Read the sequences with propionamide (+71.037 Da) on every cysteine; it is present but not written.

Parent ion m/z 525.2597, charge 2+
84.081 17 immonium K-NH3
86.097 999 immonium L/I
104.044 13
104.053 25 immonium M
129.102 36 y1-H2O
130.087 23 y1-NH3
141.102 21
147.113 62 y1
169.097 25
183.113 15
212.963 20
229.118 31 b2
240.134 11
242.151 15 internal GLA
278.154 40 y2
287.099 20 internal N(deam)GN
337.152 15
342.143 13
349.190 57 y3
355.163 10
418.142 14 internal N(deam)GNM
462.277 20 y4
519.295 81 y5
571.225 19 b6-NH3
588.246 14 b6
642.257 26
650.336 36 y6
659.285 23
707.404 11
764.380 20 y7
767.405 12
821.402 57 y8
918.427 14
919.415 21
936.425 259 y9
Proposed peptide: IN(deam)GNMGLAMK
Chance of being right: 99%
Theoretical neutral mass: 1048.5045 Da
Error: +0.3 ppm
Intensity explained: 88%
From protein: Sterol carrier protein 2 (SCP2, P07857)
Taxon: Bos taurus
Precursor neutral mass: 1048.505 Da

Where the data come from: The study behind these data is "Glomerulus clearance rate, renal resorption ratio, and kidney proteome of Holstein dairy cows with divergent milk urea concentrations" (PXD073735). Origin (species): Bos taurus. The peptides result from digestion with trypsin. Recorded on Q Exactive HF.